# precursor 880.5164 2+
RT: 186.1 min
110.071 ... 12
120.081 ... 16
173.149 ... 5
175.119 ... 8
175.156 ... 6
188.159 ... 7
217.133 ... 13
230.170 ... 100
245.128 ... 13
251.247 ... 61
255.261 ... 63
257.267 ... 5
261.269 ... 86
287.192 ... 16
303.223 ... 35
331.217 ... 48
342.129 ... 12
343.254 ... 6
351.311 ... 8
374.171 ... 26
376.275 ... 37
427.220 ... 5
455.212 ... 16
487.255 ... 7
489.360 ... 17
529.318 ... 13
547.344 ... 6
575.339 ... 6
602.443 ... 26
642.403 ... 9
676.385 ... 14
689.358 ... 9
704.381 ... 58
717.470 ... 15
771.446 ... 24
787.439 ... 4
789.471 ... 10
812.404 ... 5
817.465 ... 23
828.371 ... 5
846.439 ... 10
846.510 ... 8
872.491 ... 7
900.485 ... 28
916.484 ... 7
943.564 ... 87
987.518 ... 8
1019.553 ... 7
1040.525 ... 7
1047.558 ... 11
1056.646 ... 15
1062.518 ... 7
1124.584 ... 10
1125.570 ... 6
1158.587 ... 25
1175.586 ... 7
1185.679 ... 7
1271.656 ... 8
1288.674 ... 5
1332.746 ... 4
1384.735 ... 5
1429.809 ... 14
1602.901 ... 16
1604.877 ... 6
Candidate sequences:
1) [TMT6plex]-TPFELPEDLIK[TMT6plex] (confidence 99%)
Modified residues: a TMT 6/10/11-plex tag on the N-terminus and a TMT 6/10/11-plex tag on K11 | Error: +0.5 ppm | Bonds covered: 9 of 10 | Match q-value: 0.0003 | Protein match: Uncharacterized protein (MGAL_10B002526, A0A8B6EYP9) | Residues: 31-41
Fragment ions:
110.071 ... 12 [?]
120.081 ... 16 [imm(F)]
173.149 ... 5 [?]
175.119 ... 8 [?]
175.156 ... 6 [?]
188.159 ... 7 [?]
217.133 ... 13 [?]
230.170 ... 100 [whole tag]
245.128 ... 13 [?]
251.247 ... 61 [?]
255.261 ... 63 [?]
257.267 ... 5 [?]
261.269 ... 86 [?]
287.192 ... 16 [?]
303.223 ... 35 [a1]
331.217 ... 48 [b1]
342.129 ... 12 [int PED]
343.254 ... 6 [?]
351.311 ... 8 [?]
374.171 ... 26 [int PFE]
376.275 ... 37 [y1]
427.220 ... 5 [?]
455.212 ... 16 [int LPED]
487.255 ... 7 [int PFEL]
489.360 ... 17 [y2]
529.318 ... 13 [?]
547.344 ... 6 [a3]
575.339 ... 6 [b3]
602.443 ... 26 [y3]
642.403 ... 9 [?]
676.385 ... 14 [a4]
689.358 ... 9 [?]
704.381 ... 58 [b4]
717.470 ... 15 [y4]
771.446 ... 24 [?]
787.439 ... 4 [?]
789.471 ... 10 [a5]
812.404 ... 5 [?]
817.465 ... 23 [b5]
828.371 ... 5 [?]
846.439 ... 10 [?]
846.510 ... 8 [y5]
872.491 ... 7 [?]
900.485 ... 28 [?]
916.484 ... 7 [?]
943.564 ... 87 [y6]
987.518 ... 8 [?]
1019.553 ... 7 [?]
1040.525 ... 7 [?]
1047.558 ... 11 [?]
1056.646 ... 15 [y7]
1062.518 ... 7 [?]
1124.584 ... 10 [?]
1125.570 ... 6 [?]
1158.587 ... 25 [b8]
1175.586 ... 7 [?]
1185.679 ... 7 [?]
1271.656 ... 8 [?]
1288.674 ... 5 [?]
1332.746 ... 4 [?]
1384.735 ... 5 [?]
1429.809 ... 14 [y10]
1602.901 ... 16 [?]
1604.877 ... 6 [?]

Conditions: organism=Mytilus galloprovincialis. Conditions of this sample: run type: fraction series; material: gills; mixed conditions: control, solvent control (acetone) and TDCPP 10 µg/L at 7 and 28 days; extract: high pH reversed-phase peptide fraction; fraction: fraction 5. The sample was digested using trypsin. Acquisition was done on LTQ Orbitrap Elite.